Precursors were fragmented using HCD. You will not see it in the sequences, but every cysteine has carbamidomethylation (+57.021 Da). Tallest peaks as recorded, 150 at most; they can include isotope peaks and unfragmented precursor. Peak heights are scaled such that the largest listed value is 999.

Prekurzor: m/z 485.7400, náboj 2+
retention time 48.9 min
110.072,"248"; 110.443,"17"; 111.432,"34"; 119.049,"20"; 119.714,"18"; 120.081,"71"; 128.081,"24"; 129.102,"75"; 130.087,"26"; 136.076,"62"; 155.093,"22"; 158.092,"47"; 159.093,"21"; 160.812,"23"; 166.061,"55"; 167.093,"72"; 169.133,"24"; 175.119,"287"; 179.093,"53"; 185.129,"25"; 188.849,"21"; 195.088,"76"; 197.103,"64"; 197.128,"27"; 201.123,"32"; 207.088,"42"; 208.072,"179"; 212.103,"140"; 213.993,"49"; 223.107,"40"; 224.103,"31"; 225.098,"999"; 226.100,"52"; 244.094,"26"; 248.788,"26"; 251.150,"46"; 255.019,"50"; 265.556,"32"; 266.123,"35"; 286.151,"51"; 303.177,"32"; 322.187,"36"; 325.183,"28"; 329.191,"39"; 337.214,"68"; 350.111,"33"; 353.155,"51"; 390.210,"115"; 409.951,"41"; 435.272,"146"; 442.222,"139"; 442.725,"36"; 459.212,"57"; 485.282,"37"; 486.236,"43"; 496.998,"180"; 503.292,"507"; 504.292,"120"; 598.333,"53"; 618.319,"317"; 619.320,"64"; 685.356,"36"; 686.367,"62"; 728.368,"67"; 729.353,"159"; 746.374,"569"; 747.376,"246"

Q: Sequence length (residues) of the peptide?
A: The peptide has 8 residues.

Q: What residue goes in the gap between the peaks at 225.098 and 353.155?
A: For a gap of 128.057, the match is glutamine (Q), with residue mass 128.059.

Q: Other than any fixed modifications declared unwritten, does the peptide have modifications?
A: Modifications to report: none.

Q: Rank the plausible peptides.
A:
- SHQDLSQR [very high]

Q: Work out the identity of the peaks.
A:
110.072 H immonium
158.092 y1-NH3+
175.119 y1+
197.103 a2+
201.123 int LS
207.088 b2-H2O+
225.098 b2+
226.100 b2+ iso1
244.094 int QD
266.123 int HQ
286.151 y2-NH3+
303.177 y2+
353.155 b3+
390.210 y3+
442.222 y7++
442.725 y7++ iso1
485.282 y4-H2O+
503.292 y4+
504.292 y4+ iso1
618.319 y5+
619.320 y5+ iso1
728.368 y6-H2O+
729.353 y6-NH3+
746.374 y6+
747.376 y6+ iso1

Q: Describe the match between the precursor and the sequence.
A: Error +2.7 ppm vs. calculated m/z 485.7387.

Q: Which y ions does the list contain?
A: y1, y2, y3, y4, y5, y6 and y7.

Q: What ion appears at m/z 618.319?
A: The ion y5+ gives the peak at m/z 618.319; it corresponds to the last 5 residues (DLSQR), charge 1+.

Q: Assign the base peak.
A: The signal at m/z 225.098 is annotated b2+: the first 2 residues (SH), charge 1+.